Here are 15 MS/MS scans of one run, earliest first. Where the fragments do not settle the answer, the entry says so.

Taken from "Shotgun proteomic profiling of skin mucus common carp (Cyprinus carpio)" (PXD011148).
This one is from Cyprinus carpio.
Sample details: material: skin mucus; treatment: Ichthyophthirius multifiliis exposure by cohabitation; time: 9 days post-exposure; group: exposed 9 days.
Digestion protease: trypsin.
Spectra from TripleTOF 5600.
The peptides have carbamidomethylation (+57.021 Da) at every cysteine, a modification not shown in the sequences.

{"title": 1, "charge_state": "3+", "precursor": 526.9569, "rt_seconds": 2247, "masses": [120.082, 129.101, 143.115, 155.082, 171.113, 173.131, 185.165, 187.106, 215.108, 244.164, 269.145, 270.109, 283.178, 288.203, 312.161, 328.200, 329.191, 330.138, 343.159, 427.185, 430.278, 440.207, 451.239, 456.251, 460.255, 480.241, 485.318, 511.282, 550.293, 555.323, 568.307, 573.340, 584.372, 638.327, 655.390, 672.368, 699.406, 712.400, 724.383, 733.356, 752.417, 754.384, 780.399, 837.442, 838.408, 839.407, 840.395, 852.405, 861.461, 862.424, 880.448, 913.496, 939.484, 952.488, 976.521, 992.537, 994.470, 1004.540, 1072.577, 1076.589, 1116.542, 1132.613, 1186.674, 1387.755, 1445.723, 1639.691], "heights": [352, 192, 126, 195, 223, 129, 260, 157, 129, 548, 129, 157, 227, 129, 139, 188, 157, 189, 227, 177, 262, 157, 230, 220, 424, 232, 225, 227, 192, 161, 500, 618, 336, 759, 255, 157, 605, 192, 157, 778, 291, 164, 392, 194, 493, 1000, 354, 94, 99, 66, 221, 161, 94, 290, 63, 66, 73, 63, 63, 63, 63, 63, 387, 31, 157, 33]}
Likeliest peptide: GPKVEGPDVDLNLPK selected as M+1
Est. probability: 0.50
Close rivals: GPKVEGPDVDVQIPK selected as M+1 [0.35]
Different peptides fit this precursor.
Annotation for the leading candidate: 129.101 -> y(1)-18, 155.082 -> b(2), 244.164 -> y(2), 270.109 -> int(GPD), 283.178 -> b(3), 343.159 -> int(DLN), 511.282 -> b(5), 550.293 -> b(6)-18, 568.307 -> b(6), 584.372 -> y(5), 699.406 -> y(6), 712.400 -> y(13)^2, 752.417 -> y(14)-17^2, 780.399 -> b(8), 861.461 -> b(9)-18, 862.424 -> b(9)-17, 913.496 -> y(8), 992.537 -> y(9)-18, 994.470 -> b(10)

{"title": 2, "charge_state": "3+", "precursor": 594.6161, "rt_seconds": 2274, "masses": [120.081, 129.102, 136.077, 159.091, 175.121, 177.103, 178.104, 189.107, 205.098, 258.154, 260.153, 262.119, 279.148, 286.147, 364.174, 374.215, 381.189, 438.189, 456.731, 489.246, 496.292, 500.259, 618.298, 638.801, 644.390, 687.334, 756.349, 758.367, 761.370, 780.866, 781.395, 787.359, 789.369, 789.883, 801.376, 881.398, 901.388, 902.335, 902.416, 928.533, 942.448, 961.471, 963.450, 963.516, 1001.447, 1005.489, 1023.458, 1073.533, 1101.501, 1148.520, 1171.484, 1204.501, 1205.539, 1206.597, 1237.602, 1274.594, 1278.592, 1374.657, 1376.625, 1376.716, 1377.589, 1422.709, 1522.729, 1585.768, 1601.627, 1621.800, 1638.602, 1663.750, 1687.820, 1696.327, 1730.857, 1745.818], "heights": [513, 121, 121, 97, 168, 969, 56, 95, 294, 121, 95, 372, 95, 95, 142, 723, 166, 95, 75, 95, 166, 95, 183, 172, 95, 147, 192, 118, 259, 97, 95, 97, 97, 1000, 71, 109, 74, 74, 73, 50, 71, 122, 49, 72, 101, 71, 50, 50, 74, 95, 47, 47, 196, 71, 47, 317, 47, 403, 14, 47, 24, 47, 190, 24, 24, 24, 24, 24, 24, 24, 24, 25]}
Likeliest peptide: GFGFVSFERHEDAQR
Est. probability: 0.99
Annotation: 120.081 -> Imm-F, 175.121 -> y(1), 177.103 -> a(2), 205.098 -> b(2), 262.119 -> b(3), 286.147 -> y(2)-17, 374.215 -> y(3), 489.246 -> y(4), 638.801 -> b(11)-17^2, 687.334 -> y(11)^2, 780.866 -> y(13)-17^2, 789.369 -> y(13)^2, 1023.458 -> y(8)-17, 1274.594 -> y(10)

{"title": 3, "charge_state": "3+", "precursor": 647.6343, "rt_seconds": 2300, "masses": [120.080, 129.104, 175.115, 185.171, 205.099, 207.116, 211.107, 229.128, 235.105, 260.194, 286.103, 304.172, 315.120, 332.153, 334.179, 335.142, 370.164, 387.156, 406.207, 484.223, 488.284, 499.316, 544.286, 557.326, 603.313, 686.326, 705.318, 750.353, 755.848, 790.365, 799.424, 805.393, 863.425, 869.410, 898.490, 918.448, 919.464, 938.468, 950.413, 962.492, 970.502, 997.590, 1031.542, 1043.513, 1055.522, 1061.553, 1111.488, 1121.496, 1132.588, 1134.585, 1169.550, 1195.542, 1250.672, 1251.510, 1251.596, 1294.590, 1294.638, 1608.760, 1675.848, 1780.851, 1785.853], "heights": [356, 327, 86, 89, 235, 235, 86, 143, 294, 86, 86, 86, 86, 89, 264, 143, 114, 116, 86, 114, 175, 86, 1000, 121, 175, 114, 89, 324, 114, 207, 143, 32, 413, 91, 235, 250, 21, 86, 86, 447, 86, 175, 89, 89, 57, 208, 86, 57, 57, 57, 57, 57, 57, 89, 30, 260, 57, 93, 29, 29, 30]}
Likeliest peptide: FGEVTDCTIKMDPNTGR
Est. probability: 0.90
Annotation: 120.080 -> Imm-F, 205.099 -> b(2), 544.286 -> y(5), 790.365 -> y(7), 918.448 -> y(8), 1031.542 -> y(9), 1132.588 -> y(10)

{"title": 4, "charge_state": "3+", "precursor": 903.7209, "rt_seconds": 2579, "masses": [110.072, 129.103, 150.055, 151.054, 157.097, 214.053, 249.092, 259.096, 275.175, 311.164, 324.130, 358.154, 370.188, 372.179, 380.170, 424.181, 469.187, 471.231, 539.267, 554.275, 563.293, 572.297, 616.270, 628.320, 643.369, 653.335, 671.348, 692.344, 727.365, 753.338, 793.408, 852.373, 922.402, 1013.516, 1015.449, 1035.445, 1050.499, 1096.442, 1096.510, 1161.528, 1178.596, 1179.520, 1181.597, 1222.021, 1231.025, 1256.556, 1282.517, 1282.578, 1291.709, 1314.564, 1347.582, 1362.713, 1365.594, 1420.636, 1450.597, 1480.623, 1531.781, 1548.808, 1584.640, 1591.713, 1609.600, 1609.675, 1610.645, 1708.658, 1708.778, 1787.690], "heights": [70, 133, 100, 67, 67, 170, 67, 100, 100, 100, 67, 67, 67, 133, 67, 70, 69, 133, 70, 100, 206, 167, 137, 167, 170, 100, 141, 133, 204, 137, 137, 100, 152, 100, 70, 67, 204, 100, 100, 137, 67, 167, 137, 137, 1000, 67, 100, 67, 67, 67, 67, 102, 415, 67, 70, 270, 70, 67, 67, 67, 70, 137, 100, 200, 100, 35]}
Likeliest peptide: TM(ox)PADANFHVEDGEEGAETEGSFPR
Est. probability: 0.90
Annotation: 110.072 -> Imm-H, 249.092 -> b(2), 563.293 -> y(5), 616.270 -> int(PADANF), 692.344 -> y(6), 1050.499 -> y(10), 1161.528 -> y(11)-18, 1179.520 -> y(11), 1222.021 -> y(23)-18^2, 1231.025 -> y(23)^2, 1347.582 -> y(13)-18, 1365.594 -> y(13), 1480.623 -> y(14), 1609.675 -> y(15), 1787.690 -> b(17)

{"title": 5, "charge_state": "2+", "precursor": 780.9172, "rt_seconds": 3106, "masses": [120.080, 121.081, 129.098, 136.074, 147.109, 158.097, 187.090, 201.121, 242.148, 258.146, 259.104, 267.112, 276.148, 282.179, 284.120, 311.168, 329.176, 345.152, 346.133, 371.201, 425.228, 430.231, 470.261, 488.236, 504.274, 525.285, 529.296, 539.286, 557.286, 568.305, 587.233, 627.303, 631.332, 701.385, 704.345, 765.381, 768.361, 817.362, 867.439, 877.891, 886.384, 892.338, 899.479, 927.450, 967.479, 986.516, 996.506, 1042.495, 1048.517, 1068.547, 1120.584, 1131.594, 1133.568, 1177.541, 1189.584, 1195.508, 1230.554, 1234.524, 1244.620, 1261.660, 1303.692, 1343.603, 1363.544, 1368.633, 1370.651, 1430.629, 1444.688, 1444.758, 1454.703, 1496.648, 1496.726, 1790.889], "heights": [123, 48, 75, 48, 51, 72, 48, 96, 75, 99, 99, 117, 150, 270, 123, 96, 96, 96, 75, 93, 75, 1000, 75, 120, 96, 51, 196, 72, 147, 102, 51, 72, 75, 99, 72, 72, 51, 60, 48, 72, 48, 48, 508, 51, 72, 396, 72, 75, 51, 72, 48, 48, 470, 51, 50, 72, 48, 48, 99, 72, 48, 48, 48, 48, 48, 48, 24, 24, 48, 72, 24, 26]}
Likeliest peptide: VSLQFSPTTAVPGEK
Est. probability: 0.99
Annotation: 120.080 -> Imm-F, 242.148 -> int(LQ), 258.146 -> y(2)-18, 282.179 -> b(3)-18, 430.231 -> y(4), 470.261 -> int(PTTAV), 529.296 -> y(5), 631.332 -> y(12)^2, 701.385 -> y(7), 899.479 -> y(9), 986.516 -> y(10), 1131.594 -> b(11), 1133.568 -> y(11), 1244.620 -> y(12)-17, 1261.660 -> y(12), 1444.758 -> y(14)-17

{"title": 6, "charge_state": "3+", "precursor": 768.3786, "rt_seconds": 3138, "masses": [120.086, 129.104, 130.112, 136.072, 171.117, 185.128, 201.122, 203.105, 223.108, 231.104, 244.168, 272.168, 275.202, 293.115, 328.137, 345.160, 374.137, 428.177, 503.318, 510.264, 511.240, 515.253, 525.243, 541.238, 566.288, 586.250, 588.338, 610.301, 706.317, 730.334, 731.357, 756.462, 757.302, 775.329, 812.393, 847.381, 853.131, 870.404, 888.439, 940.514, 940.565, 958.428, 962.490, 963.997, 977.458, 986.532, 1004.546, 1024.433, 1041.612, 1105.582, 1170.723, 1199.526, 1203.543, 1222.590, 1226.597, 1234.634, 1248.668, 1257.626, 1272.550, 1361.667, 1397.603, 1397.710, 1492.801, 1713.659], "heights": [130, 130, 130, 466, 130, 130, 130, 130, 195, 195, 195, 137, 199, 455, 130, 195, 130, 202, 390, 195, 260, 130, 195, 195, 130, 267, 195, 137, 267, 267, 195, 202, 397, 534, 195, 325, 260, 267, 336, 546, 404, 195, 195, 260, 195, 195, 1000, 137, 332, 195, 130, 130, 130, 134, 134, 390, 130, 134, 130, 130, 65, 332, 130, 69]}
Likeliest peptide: M(ox)TQDTLSIYETPSM(ox)GLLDKK
Est. probability: 0.90
Annotation: 129.104 -> y(1)-18, 428.177 -> b(4)-64, 503.318 -> y(4), 706.317 -> b(6), 756.462 -> y(7)-64, 775.329 -> b(7)-18, 963.997 -> y(17)^2, 986.532 -> y(9)-18, 1004.546 -> y(9), 1105.582 -> y(10), 1234.634 -> y(11), 1397.710 -> y(12), 1492.801 -> y(13)-18

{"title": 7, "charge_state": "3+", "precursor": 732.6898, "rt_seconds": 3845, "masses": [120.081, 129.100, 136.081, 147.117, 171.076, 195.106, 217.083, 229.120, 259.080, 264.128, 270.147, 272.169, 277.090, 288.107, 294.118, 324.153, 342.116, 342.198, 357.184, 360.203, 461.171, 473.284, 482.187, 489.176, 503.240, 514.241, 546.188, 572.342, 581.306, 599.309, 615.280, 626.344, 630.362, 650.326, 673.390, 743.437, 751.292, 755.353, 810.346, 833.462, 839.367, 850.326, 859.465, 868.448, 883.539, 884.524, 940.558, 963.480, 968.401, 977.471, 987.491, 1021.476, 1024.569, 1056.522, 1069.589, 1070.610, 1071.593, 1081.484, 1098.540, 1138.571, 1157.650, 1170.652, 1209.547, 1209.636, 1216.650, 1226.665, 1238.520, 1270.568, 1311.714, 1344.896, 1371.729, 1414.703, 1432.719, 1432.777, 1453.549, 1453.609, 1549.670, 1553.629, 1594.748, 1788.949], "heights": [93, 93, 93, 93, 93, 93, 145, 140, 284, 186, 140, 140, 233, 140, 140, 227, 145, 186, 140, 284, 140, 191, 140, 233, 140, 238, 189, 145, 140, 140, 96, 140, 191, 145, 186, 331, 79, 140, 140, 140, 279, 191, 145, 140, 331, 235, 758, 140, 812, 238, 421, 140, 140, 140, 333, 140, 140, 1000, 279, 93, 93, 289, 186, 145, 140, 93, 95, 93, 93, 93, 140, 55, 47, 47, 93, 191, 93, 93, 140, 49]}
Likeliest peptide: (pyro)-QAQQERDELQDEINNLAAK
Est. probability: 0.90
Annotation: 129.100 -> y(1)-18, 743.437 -> y(7), 839.367 -> b(7), 968.401 -> b(8), 1081.484 -> b(9), 1098.540 -> y(10)-17, 1209.547 -> b(10), 1453.609 -> b(12), 1549.670 -> b(13)-17

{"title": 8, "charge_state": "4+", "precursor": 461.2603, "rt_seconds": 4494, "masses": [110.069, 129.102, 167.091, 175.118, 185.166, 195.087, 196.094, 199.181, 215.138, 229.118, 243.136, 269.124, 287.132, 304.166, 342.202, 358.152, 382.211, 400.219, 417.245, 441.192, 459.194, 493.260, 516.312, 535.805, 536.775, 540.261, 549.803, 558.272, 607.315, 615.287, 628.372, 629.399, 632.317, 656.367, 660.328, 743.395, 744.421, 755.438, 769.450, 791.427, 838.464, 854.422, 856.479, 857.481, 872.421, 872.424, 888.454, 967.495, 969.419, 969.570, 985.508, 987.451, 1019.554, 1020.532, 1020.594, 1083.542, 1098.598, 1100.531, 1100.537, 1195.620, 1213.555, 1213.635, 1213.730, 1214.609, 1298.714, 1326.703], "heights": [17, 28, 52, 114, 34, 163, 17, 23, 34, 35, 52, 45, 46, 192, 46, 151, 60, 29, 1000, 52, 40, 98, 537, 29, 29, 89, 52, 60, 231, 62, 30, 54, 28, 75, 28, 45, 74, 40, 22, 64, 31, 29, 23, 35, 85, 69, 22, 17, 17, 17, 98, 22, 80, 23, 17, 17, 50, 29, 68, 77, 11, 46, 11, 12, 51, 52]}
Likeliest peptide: GHYTVGKEIIDIVLER
Est. probability: 0.99
Annotation: 110.069 -> Imm-H, 167.091 -> a(2), 175.118 -> y(1), 195.087 -> b(2), 229.118 -> int(ID), 287.132 -> y(2)-17, 304.166 -> y(2), 342.202 -> int(IID), 358.152 -> b(3), 400.219 -> y(3)-17, 417.245 -> y(3), 441.192 -> b(4)-18, 459.194 -> b(4), 493.260 -> b(9)^2, 516.312 -> y(4), 540.261 -> b(5)-18, 549.803 -> b(10)^2, 558.272 -> b(5), 607.315 -> b(11)^2, 615.287 -> b(6), 629.399 -> y(5), 743.395 -> b(7), 744.421 -> y(6), 854.422 -> b(8)-18, 872.424 -> b(8), 967.495 -> b(9)-18, 985.508 -> b(9), 1098.598 -> b(10), 1195.620 -> b(11)-18, 1213.635 -> b(11), 1298.714 -> a(12), 1326.703 -> b(12)

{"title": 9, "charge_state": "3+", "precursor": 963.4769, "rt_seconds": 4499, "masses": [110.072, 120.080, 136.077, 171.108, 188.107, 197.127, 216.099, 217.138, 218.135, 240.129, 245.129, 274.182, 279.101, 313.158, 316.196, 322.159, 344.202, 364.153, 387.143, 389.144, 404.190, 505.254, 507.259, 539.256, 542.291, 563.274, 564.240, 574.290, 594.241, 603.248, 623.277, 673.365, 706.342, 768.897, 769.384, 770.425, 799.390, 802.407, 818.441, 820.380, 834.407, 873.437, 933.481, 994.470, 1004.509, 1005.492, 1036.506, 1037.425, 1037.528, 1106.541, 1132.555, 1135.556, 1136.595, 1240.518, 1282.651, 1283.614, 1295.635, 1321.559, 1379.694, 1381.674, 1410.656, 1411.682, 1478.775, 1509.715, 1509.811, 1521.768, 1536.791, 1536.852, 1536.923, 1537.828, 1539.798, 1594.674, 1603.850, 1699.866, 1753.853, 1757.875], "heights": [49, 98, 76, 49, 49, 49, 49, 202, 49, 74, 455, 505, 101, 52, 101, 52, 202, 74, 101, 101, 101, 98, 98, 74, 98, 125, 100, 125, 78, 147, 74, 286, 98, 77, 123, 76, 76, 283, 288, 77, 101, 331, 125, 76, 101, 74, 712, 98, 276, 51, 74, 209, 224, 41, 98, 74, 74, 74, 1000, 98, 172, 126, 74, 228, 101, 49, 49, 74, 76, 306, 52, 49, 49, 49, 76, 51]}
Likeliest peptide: AVYEQKVDAQYDVPFVYAEVNADVR
Est. probability: 0.99
Annotation: 120.080 -> Imm-F, 136.077 -> Imm-Y, 197.127 -> int(VP), 245.129 -> int(PF), 274.182 -> y(2), 364.153 -> int(YAE), 507.259 -> int(PFVY), 574.290 -> y(5), 673.365 -> y(6), 802.407 -> y(7), 818.441 -> b(7), 873.437 -> y(8), 933.481 -> b(8), 1004.509 -> b(9), 1036.506 -> y(9), 1132.555 -> b(10), 1135.556 -> y(10), 1282.651 -> y(11), 1295.635 -> b(11), 1379.694 -> y(12), 1410.656 -> b(12), 1478.775 -> y(13), 1509.715 -> b(13), 1753.853 -> b(15)

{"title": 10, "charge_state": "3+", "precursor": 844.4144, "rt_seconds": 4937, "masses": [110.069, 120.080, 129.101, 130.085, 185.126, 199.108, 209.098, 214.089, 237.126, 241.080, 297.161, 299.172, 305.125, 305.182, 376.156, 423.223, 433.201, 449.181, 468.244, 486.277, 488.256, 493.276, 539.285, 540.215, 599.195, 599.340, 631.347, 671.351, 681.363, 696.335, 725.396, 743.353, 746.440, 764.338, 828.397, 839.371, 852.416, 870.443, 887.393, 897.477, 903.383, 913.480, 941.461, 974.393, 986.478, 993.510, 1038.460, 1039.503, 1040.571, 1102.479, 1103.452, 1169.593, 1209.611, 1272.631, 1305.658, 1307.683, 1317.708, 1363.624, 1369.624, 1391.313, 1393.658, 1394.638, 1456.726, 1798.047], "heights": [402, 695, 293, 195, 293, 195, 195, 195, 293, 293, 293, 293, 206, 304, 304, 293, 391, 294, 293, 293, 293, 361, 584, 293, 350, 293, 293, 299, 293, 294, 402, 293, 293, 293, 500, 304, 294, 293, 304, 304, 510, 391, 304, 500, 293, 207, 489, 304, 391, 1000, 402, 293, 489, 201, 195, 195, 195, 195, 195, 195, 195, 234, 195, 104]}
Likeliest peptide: LAFVDVATGSLGQGLGAACGM(ox)AYTGK
Est. probability: 0.90
Annotation: 120.080 -> Imm-F, 129.101 -> y(1)-18, 130.085 -> y(1)-17, 185.126 -> b(2), 299.172 -> int(LGQ), 305.182 -> y(3), 468.244 -> y(4), 539.285 -> y(5), 743.353 -> y(7), 839.371 -> y(8)-64, 903.383 -> y(8), 974.393 -> y(9), 1102.479 -> y(11), 1393.658 -> y(15)-64

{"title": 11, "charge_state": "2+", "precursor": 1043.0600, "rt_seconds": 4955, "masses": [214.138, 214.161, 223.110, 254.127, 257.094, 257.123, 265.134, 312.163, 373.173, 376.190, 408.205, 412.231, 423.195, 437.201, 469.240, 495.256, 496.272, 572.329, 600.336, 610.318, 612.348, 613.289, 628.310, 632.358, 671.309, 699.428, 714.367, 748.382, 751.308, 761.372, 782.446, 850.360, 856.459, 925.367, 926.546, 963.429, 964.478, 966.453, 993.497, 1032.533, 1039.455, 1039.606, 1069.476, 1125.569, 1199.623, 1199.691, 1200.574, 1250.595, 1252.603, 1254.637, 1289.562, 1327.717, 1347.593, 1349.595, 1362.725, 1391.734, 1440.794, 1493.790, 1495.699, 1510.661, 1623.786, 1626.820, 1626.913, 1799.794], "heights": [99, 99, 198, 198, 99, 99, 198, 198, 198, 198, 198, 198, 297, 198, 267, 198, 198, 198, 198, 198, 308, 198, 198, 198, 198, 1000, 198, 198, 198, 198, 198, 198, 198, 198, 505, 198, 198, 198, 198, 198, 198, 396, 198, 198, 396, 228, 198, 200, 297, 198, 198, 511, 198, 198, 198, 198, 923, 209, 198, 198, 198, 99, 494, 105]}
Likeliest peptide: TAAGSASVLQCLNLPVLSQR
Est. probability: 0.90
Annotation: 600.336 -> y(10)^2, 699.428 -> y(6), 926.546 -> y(8), 1039.606 -> y(9), 1327.717 -> y(11), 1440.794 -> y(12), 1626.913 -> y(14)

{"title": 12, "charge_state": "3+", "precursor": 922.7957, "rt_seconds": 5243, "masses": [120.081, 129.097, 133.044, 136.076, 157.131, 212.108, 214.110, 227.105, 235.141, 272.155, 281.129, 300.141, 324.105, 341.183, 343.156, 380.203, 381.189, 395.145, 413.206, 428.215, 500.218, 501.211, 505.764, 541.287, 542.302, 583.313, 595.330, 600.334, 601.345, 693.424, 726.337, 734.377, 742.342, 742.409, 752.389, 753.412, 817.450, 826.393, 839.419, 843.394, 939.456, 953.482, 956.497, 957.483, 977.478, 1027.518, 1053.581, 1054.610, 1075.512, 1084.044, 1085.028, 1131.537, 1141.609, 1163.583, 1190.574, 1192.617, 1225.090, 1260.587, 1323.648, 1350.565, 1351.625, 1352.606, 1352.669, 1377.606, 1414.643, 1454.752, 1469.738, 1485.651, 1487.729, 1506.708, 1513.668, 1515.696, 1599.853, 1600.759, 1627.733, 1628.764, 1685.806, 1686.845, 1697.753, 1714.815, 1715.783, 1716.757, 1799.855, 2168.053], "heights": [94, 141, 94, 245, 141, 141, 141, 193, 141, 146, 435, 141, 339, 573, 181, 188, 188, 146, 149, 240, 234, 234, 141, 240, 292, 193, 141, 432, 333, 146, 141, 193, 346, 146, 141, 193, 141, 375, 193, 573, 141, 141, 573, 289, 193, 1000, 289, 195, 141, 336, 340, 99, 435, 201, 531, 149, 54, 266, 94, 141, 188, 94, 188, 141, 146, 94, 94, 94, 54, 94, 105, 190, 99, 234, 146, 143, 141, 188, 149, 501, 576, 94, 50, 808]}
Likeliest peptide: NRNDELTLAYCYLSPDKIPNSVAI
Est. probability: 0.90
Annotation: 133.044 -> Imm-C(cam), 136.076 -> Imm-Y, 341.183 -> int(PDK), 428.215 -> int(SPDK), 500.218 -> b(4), 583.313 -> y(6)-17, 600.334 -> y(6), 742.342 -> b(6), 843.394 -> b(7), 939.456 -> b(8)-17, 953.482 -> y(17)-18^2, 956.497 -> b(8), 1027.518 -> b(9), 1053.581 -> y(10), 1075.512 -> b(18)-17^2, 1084.044 -> b(18)^2, 1190.574 -> b(10), 1513.668 -> b(12)

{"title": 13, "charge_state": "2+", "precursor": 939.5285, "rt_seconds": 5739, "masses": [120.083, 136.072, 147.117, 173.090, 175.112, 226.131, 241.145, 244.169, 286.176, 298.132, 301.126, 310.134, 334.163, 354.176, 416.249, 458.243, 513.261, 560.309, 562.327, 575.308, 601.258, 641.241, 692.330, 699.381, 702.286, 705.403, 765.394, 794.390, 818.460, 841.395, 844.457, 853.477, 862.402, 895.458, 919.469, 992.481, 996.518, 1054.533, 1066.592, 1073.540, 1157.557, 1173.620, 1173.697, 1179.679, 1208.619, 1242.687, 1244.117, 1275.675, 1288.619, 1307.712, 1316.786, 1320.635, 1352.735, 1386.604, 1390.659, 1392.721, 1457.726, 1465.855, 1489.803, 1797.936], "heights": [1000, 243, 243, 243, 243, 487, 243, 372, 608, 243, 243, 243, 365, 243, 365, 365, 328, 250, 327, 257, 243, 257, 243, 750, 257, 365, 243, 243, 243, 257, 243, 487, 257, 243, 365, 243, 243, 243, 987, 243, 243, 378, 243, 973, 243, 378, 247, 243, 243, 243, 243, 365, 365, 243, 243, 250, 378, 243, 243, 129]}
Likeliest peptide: TALLYHLTFLSLGGFPK
Est. probability: 0.90
Annotation: 120.083 -> Imm-F, 173.090 -> b(2), 244.169 -> y(2), 286.176 -> b(3), 562.327 -> b(5), 699.381 -> b(6), 705.403 -> y(7), 853.477 -> y(15)^2, 1066.592 -> y(10), 1179.679 -> y(11), 1242.687 -> b(11)-18

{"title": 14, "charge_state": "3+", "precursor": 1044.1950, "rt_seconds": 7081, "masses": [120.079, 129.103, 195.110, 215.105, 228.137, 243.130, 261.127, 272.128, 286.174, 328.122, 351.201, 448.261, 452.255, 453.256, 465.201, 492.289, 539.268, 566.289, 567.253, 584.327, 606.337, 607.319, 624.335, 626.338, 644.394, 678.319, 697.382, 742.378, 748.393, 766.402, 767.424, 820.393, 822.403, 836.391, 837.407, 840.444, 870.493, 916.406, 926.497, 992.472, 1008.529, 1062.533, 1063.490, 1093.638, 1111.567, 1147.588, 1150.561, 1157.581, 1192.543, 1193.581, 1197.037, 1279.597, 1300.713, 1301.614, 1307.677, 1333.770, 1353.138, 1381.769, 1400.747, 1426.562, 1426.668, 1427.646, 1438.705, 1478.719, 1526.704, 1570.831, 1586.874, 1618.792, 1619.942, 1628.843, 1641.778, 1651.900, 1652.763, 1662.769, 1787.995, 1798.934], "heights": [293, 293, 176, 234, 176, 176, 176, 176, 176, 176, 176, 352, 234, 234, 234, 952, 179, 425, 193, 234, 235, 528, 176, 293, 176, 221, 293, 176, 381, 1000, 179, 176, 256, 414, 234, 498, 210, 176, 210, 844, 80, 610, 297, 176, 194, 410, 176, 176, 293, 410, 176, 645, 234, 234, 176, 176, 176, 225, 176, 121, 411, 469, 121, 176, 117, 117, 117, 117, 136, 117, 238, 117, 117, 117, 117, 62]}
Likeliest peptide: TGPPVTAAAPSAGSLLVDVFSEAGVNDDGFLR
Est. probability: 0.90
Annotation: 120.079 -> Imm-F, 228.137 -> a(3), 351.201 -> int(GPPV), 452.255 -> b(5), 492.289 -> y(4), 607.319 -> y(5), 624.335 -> b(7), 748.393 -> b(9)-18, 766.402 -> b(9), 836.391 -> y(7), 992.472 -> y(9), 1147.588 -> b(14)-18, 1192.543 -> y(11), 1279.597 -> y(12), 1426.668 -> y(13)

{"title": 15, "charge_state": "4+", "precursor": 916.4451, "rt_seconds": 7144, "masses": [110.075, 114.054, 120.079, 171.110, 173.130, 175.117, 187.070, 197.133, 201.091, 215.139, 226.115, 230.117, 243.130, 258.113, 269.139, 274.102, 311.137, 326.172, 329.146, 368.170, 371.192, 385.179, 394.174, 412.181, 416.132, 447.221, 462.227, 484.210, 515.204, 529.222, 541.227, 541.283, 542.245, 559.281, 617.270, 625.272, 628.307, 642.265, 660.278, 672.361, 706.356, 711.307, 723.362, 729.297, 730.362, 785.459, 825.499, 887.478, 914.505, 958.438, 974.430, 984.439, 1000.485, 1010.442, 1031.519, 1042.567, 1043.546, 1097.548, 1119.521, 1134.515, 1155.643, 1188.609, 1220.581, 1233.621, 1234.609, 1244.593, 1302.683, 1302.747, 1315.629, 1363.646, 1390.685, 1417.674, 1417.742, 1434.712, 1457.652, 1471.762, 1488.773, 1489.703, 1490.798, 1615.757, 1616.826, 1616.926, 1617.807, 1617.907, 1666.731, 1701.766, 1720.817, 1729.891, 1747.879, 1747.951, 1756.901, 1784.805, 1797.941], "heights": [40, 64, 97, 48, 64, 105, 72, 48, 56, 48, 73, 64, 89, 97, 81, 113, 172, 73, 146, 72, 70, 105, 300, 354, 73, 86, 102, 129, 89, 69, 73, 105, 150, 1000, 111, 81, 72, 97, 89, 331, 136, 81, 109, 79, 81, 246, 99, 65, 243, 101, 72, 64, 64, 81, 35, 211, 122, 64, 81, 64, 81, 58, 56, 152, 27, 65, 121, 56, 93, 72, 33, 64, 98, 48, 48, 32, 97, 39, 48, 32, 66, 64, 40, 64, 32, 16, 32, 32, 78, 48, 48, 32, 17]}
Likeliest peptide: (ac)-ANTTETSGELEIVDDNAIMKADFIQELLPSAER
Est. probability: 0.90
Annotation: 114.054 -> b(1), 120.079 -> Imm-F, 175.117 -> y(1), 187.070 -> int(GE), 274.102 -> int(SGE), 311.137 -> b(3)-18, 329.146 -> b(3), 371.192 -> int(IQE), 412.181 -> b(4)-18, 447.221 -> int(ADFI), 462.227 -> y(4), 541.227 -> b(5)-18, 541.283 -> y(5)-18, 559.281 -> y(5), 642.265 -> b(6)-18, 660.278 -> b(6), 672.361 -> y(6), 729.297 -> b(7)-18, 785.459 -> y(7), 914.505 -> y(8), 1042.567 -> y(9), 1155.643 -> y(10), 1302.683 -> y(11), 1417.742 -> y(12), 1471.762 -> y(13)-17, 1488.773 -> y(13), 1729.891 -> y(15)-18, 1747.879 -> y(15), 1784.805 -> b(17)-18